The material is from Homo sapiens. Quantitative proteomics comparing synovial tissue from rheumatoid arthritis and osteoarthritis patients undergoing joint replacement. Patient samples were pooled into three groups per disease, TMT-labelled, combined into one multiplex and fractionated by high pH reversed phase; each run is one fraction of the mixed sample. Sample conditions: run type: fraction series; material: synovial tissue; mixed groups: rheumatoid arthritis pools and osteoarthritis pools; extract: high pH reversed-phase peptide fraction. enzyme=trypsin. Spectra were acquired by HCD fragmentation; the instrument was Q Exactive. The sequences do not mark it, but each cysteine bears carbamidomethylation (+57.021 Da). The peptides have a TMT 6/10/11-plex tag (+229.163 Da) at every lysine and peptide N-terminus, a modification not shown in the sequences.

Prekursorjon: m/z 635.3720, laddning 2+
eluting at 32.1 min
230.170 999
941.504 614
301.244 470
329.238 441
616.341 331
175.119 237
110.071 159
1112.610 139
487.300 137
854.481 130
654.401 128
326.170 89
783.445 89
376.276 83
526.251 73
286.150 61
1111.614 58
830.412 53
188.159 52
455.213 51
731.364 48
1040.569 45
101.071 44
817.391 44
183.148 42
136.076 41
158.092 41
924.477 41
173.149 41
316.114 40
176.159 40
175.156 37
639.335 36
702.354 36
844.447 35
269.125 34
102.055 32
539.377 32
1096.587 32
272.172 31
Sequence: VPLDEALQR
Match confidence: 0.99
PTMs: only the fixed ones | Calculated monoisotopic mass: 1268.7291 Da | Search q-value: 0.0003 | Order not shown by the fragments: L7-Q8
Fragment annotation: 230.170 (cleaved tag) | 941.504 (y8) | 301.244 (a1) | 329.238 (b1) | 616.341 (y5) | 175.119 (y1) | 487.300 (y4) | 854.481 (b6) | 654.401 (b4) | 326.170 (internal PLD) | 783.445 (b5) | 526.251 (internal PLDEA) | 286.150 (y2-NH3) | 455.213 (internal PLDE) | 731.364 (y6) | 101.071 (imm. Q) | 158.092 (y1-NH3) | 924.477 (y8-NH3) | 316.114 (internal DEA) | 639.335 (internal PLDEAL) | 844.447 (y7) | 102.055 (imm. E) | 539.377 (b3)